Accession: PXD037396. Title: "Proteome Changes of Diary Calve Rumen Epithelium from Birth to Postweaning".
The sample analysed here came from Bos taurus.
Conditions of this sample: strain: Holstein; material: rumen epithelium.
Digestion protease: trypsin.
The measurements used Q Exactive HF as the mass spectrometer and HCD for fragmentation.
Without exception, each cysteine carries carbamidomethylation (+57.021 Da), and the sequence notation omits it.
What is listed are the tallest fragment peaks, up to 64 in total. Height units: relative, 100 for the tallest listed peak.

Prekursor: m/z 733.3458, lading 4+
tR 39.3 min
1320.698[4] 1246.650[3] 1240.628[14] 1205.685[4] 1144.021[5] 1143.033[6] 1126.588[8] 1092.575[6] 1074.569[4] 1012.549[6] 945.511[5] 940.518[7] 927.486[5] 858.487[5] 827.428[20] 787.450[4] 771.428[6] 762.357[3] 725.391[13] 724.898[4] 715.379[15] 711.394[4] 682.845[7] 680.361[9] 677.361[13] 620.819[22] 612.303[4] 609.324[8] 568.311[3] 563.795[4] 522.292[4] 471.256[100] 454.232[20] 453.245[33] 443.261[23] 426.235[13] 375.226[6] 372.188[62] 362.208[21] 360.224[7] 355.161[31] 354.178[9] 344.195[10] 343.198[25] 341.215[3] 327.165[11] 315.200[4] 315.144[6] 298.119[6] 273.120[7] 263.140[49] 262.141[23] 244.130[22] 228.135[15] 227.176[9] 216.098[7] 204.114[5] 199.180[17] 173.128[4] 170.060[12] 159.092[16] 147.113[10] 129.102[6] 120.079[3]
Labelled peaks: [(159.092, "imm(W)"), (147.113, "y1"), (1143.033, "y19 2+"), (315.144, "b2"), (129.102, "y1-H2O"), (298.119, "b2-NH3"), (771.428, "y6"), (120.079, "imm(F)"), (1246.650, "y10"), (762.357, "y19 3+")]
Suggested sequence: WQMSLGTSEDHQHFTCTIWRPQGK
Probability correct: 0.60
Competing matches: nothing close
Observed mass: 2929.354 Da